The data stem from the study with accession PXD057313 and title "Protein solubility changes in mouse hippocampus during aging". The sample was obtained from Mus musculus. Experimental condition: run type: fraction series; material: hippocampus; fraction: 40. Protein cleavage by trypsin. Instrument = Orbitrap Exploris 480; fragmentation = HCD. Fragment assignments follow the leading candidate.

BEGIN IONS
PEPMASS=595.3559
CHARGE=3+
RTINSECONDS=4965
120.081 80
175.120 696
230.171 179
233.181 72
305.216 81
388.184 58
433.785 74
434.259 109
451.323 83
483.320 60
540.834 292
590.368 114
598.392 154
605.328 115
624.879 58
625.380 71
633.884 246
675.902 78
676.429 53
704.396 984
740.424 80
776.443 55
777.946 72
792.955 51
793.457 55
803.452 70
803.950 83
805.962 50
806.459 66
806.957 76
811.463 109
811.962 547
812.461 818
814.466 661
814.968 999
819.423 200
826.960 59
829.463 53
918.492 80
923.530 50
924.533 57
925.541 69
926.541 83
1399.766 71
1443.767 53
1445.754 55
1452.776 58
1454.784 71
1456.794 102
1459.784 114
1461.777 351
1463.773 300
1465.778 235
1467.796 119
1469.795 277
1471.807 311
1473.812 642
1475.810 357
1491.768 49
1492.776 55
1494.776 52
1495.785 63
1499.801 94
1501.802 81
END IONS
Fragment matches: 175.12 [y1]; 305.22 [whole tag]; 388.18 [y3-NH3]; 433.79 [b2 2+]; 434.26 [b1]; 483.32 [b3 2+]; 540.83 [b4 2+]; 590.37 [b5 2+]; 605.33 [y5]; 624.88 [b6-H2O 2+]; 625.38 [b6-H2O 2+ iso1]; 633.88 [b6 2+]; 675.90 [y9 2+]; 704.40 [y6]; 819.42 [y7]; 918.49 [y8]
Suggested sequence: [+304.2071]-EK[+304.2071]VDVSLTER
Confidence: firm
PTMs: a TMTpro tag on the N-terminus and a TMTpro tag on K2
Calculated monoisotopic mass: 1783.0337 Da
Intensity explained: 29%
Bonds covered: 7 of 9
Protein match: Vacuolar protein sorting-associated protein 53 homolog (Vps53, Q8CCB4)
Species: Mus musculus